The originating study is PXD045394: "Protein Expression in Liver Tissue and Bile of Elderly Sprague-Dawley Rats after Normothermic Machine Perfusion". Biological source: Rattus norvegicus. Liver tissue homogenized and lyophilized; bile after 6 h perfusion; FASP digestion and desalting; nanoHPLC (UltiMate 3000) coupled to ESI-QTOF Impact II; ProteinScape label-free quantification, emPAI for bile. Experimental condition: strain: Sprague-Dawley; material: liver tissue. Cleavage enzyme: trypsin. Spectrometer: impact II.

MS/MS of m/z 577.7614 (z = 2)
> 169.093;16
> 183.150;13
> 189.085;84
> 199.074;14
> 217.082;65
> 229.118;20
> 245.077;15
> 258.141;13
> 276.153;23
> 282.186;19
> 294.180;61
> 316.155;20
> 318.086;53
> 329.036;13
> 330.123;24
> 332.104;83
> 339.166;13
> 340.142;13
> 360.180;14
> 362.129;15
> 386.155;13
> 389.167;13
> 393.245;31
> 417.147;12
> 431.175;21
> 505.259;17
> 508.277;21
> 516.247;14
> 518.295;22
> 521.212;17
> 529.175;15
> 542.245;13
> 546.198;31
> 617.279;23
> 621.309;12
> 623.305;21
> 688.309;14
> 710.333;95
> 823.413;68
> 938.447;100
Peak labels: y2 = 294.180 | y3 = 393.245 | y4 = 508.277 | y5 = 623.305 | y6 = 710.333 | y7 = 823.413 | y8 = 938.447 | b2 = 217.082 | b3 = 332.104 | b2-H2O = 199.074 | a2 = 189.085 | internal DL = 229.118 | internal ED = 245.077 | internal DLSD = 431.175
Best hit: SEDLSDDVFK
Assignment confidence: very strong, 99%
Could also be: n/a
Modifications: none; Formula: C49H75N11O21; Mass error: -4.9 ppm; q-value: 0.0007; Taxon: Rattus norvegicus; Peptide ends: one end was not made by the enzyme